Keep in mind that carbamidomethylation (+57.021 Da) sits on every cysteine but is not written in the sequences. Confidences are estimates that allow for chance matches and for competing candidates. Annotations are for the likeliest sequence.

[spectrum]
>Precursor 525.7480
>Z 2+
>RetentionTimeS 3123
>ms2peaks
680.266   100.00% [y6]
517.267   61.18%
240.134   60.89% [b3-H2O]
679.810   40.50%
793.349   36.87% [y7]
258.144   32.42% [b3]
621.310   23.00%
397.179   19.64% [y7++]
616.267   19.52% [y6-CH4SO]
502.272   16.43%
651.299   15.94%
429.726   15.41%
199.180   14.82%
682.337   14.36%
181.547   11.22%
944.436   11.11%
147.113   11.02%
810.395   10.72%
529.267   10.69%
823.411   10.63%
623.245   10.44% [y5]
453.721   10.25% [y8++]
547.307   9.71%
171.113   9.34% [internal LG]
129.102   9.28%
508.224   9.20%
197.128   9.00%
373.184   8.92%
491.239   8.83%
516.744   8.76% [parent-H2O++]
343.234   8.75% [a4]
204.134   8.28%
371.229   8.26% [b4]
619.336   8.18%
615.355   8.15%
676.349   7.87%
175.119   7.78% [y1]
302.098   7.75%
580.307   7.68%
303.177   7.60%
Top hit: GSLLGDM(ox)EGR
Reliability: 0.99
Modifications: oxidation on M7 | Calculated mass: 1049.4812 Da | Matched intensity: 47% | Backbone bonds with an ion: 5 of 9 | Protein: E3 ubiquitin-protein ligase RNF213 (Rnf213, E9Q555) | Position in protein: 928-937 | Measured neutral mass: 1049.481 Da | Order taken from the database: G1-S2, D6-G9

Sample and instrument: organism=Mus musculus. Immortalized mouse bone-marrow-derived macrophages were stimulated with hexa-acylated Kdo2-lipid A or tetra-acylated lipid IVa extracellularly, by transfection, or by Pam3CSK4 priming followed by transfection (non-canonical inflammasome stimulation), and profiled by label-free proteomics. These runs are a pilot comparing acyloxyacyl hydrolase (AOAH) knockout and wild-type macrophages under double stimulation with Kdo2-lipid A. Sample details: strain: immortalized bone-marrow-derived macrophages (iBMDM); material: cells; genotype: wild type; treatment: Pam3CSK4 priming then transfected Kdo2-lipid A (double stimulation); time: 6 h priming then 24 h transfection. Digestion protease: trypsin. Precursors were fragmented using HCD; instrument: LTQ Orbitrap Elite.